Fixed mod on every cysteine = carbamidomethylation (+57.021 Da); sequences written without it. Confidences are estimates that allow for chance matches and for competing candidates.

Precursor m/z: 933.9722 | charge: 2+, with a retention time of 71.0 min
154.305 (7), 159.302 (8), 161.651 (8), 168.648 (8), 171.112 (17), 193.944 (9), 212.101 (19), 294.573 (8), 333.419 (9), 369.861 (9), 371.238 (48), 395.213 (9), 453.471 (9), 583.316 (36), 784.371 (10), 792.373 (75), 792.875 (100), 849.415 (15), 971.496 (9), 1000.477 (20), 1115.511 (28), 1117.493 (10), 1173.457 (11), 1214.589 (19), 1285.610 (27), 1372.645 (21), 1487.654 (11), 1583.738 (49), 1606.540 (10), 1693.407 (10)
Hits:
* VAIPNSAVDCSGLPDPVR	almost certain
Calculated monoisotopic mass: 1865.9305 Da; Share of listed intensity explained: 70%; Cleavages seen: 8 of 17; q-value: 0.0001; Source protein: Endosome/lysosome-associated apoptosis and autophagy regulator family member 2 (ELAPOR2, A8MWY0); Position in protein: 82-99; Measured neutral mass: 1865.930 Da; Order taken from the database: V1-A2, P4-N5, A7-V8, C10-L13, P14-D15, P16-R18
Annotated peaks: 371.238 is y3 | 583.316 is y5 | 1000.477 is y9 | 1115.511 is y10 | 1285.610 is y12 | 1372.645 is y13 | 1583.738 is y15 | 792.373 is y15²⁺ | 171.112 is b2 | 212.101 is int PN | 792.875 is y15²⁺ isotope

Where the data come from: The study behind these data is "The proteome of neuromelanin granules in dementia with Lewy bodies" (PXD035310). Sample source (organism): Homo sapiens. Exploratory study of the proteome of neuromelanin granules and the surrounding substantia nigra tissue, isolated by laser microdissection from post-mortem brains of dementia with Lewy bodies cases and healthy controls. Global label-free data-dependent proteomics was validated by targeted parallel reaction monitoring. Proteins were subjected to digestion with trypsin. Mass spectrometer: Orbitrap Fusion Lumos. Fragmentation method: HCD.